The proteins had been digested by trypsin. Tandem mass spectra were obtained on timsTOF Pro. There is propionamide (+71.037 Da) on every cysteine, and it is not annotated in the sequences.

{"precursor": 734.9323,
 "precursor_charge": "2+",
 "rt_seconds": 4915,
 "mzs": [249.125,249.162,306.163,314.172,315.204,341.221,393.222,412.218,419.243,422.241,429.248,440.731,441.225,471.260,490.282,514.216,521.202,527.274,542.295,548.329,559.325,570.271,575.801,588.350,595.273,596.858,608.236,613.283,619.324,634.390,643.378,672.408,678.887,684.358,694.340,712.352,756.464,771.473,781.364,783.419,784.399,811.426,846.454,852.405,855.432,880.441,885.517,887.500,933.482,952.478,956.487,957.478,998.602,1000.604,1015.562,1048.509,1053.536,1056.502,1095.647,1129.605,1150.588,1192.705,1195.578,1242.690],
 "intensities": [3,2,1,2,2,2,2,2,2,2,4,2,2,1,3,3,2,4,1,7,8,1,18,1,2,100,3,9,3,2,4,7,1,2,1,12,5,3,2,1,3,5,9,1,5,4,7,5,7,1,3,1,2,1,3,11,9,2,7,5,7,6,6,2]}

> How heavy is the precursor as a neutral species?
It comes to 1467.850 Da, via (m/z − 1.00728) × 2.

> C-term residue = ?
Arginine (R)

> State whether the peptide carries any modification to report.
Negative.

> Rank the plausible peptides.
IYPPINVLPSLSR, very high, 99%

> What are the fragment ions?
a2	249.162
internal PPIN	422.241
b4	471.260
y5-17	542.295
y10^2+	548.329
y5	559.325
y11-17^2+	588.350
y11^2+	596.858
internal PPINVL	634.390
y6	672.408
y7	771.473
y8	885.517
y9	998.602
y10	1095.647
y11	1192.705